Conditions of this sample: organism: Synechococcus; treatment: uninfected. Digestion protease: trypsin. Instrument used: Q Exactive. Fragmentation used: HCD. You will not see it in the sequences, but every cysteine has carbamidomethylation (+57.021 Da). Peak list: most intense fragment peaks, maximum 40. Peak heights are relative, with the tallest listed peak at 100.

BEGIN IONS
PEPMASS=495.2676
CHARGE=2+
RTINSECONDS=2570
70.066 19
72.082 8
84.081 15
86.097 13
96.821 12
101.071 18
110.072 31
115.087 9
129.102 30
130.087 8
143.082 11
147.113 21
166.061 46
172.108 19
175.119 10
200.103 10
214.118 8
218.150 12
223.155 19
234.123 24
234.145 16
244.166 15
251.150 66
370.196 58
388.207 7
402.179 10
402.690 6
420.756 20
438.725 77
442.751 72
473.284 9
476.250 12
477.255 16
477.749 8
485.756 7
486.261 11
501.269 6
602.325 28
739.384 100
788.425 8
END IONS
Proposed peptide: IHHEQLGR (firm)
PTMs: none | Formula: C42H68N16O12 | Monoisotopic mass: 988.5203 Da
Matched peaks: immonium L/I at 86.10, immonium Q at 101.07, immonium H at 110.07, y1 at 175.12, a2 at 223.16, b2 at 251.15, y6²⁺ at 370.20, b3 at 388.21, y7²⁺ at 438.73, y4 at 473.28, parent-H2O²⁺ at 486.26, y5 at 602.33, y6 at 739.38